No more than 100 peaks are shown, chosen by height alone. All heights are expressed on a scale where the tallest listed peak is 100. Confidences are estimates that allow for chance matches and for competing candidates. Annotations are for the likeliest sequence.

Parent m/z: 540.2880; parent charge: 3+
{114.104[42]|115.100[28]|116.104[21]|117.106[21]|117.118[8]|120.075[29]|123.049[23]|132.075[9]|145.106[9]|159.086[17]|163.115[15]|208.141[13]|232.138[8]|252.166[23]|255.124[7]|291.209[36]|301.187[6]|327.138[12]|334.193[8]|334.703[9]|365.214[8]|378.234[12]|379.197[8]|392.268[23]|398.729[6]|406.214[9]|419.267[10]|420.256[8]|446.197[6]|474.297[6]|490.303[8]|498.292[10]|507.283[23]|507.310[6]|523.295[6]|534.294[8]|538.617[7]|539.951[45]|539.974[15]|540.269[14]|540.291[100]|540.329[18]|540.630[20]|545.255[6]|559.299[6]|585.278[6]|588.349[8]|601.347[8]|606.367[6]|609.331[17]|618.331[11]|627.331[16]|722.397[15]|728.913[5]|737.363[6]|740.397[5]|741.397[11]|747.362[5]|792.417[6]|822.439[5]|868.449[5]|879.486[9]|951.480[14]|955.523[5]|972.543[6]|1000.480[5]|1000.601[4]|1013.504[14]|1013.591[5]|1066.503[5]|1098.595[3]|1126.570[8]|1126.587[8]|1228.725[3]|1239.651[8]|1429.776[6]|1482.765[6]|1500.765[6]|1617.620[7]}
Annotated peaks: 114.10 [reporter ion]; 116.10 [reporter ion]; 117.11 [reporter ion]; 117.12 [reporter ion]; 232.14 [b1]; 291.21 [y1]; 392.27 [y2]; 498.29 [a3]; 507.28 [y3]; 534.29 [precursor-H2O^3+]; 540.29 [precursor^3+]; 540.63 [precursor^3+ 13C]; 588.35 [y4-H2O]; 606.37 [y4]; 627.33 [b4]; 722.40 [b5-H2O]; 740.40 [b5]; 792.42 [y6]; 1013.50 [b8]
Candidates:
#1 (itraq4)-SFFTISGEVDTK(itraq4), probability 99%
Modified residues: an iTRAQ 4-plex tag on the N-terminus and an iTRAQ 4-plex tag on K12
Elemental formula: C68[13C]6H115N15[15N]2O23
Mass error: -4.4 ppm
Explained intensity: 39%
Bond coverage: 8 of 11
From protein: Mitochondrial outer membrane protein porin 1 (VDAC1, Q9SRH5)
Protein positions: 249-260
Species: Arabidopsis thaliana
Neutral mass: 1617.842 Da
Order not shown by the fragments: F2-T4, G7-E8

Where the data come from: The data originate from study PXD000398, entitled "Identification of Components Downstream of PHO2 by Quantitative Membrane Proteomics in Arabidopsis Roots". The sample comes from Arabidopsis thaliana. Sample conditions: material: root; fraction: SCX fraction 48. Digestion enzyme: trypsin. These spectra were measured on TripleTOF 5600.